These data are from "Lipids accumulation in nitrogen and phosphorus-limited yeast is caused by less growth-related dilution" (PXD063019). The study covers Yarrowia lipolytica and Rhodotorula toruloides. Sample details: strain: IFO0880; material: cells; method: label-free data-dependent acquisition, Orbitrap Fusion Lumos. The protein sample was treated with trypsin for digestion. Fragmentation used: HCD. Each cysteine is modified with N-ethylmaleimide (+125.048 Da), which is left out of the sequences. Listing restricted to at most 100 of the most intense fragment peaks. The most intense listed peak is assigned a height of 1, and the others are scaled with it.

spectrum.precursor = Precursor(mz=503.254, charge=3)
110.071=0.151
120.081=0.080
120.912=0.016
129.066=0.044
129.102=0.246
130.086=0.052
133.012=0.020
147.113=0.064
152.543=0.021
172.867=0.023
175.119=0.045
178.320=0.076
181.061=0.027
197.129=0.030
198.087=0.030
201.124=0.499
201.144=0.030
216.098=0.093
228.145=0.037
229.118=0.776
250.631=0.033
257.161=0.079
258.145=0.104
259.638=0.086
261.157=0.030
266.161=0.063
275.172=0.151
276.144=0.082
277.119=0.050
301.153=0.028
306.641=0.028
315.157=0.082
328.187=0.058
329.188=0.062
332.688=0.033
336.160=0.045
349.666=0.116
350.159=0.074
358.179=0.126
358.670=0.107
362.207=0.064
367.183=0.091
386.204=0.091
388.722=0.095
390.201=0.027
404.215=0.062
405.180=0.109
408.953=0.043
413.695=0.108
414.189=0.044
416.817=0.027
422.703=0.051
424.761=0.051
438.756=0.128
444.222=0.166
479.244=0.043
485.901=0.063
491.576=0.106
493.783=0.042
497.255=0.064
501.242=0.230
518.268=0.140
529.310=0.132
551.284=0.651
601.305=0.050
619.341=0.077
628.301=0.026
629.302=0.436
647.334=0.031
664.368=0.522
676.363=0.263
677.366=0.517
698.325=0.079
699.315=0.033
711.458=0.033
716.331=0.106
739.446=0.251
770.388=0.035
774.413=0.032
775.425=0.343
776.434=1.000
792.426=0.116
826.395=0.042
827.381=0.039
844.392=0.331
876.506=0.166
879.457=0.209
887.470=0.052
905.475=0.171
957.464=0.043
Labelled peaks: [(147.113, "y1"), (275.172, "y2"), (404.215, "y3"), (551.284, "y4"), (276.144, "y4 2+"), (664.368, "y5"), (332.688, "y5 2+"), (792.426, "y6"), (879.457, "y7"), (228.145, "b2"), (329.188, "b3"), (444.222, "b4"), (501.242, "b5"), (629.302, "b6"), (315.157, "b6 2+"), (716.331, "b7"), (358.670, "b7 2+"), (844.392, "b8"), (422.703, "b8 2+"), (957.464, "b9"), (479.244, "b9 2+"), (129.102, "y1-H2O"), (130.086, "y1-NH3"), (257.161, "y2-H2O"), (258.145, "y2-NH3"), (386.204, "y3-H2O"), (647.334, "y5-NH3"), (774.413, "y6-H2O"), (306.641, "b6-NH3 2+"), (698.325, "b7-H2O"), (699.315, "b7-NH3"), (349.666, "b7-H2O 2+"), (350.159, "b7-NH3 2+"), (826.395, "b8-H2O"), (413.695, "b8-H2O 2+"), (414.189, "b8-NH3 2+"), (601.305, "a6"), (497.255, "precursor-H2O 3+"), (390.201, "int(IFE)"), (405.180, "int(FEQ)"), (120.081, "F immonium")]
Sequence: ARTDGQSQIFEQK 99%
Mods: none
Chemical formula: C63H102N20O23
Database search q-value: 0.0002
Protein match: PapD-like protein (FGENESH: predicted gene_14.173, A0A0K3CPZ4)
Measured neutral mass: 1506.740 Da
Stretches of unproven order: A1-R2
Probable co-eluting peptide: VEVGGSITNK, charge 2, m/z 502.27; its peaks: b2 229.118, y2 261.157, b3 328.187, y3 362.207, y6 619.341, y7 676.363